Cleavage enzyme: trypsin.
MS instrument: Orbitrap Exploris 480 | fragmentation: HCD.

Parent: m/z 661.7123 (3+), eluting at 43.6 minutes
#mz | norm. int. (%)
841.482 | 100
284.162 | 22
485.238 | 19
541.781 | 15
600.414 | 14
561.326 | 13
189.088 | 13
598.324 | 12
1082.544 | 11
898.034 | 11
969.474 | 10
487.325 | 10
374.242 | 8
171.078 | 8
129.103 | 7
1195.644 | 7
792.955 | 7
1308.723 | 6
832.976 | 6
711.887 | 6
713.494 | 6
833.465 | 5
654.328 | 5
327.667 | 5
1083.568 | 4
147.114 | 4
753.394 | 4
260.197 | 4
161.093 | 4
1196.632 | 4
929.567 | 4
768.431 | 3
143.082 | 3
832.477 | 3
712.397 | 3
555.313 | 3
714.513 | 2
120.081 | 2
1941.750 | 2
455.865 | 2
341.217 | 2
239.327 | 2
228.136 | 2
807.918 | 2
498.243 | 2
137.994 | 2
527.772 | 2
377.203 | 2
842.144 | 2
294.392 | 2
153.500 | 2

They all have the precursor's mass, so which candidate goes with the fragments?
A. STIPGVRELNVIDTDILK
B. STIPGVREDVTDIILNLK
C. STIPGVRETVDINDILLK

Option B: STIPGVREDVTDIILNLK.

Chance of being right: 0.99
Interpreted peaks: y1 147.114, y2 260.197, y3 374.242, y4 487.325, y5 600.414, y6 713.494, y8 929.567, y14^2 792.955, y15^2 841.482, y15^3 561.326, y16^2 898.034, b2 189.088, b6 555.313, y1-18 129.103, y15-18^2 832.477, y15-17^2 832.976, b2-18 171.078, b3-18 284.162, a2 161.093, int. LN 228.136, int. ILN 341.217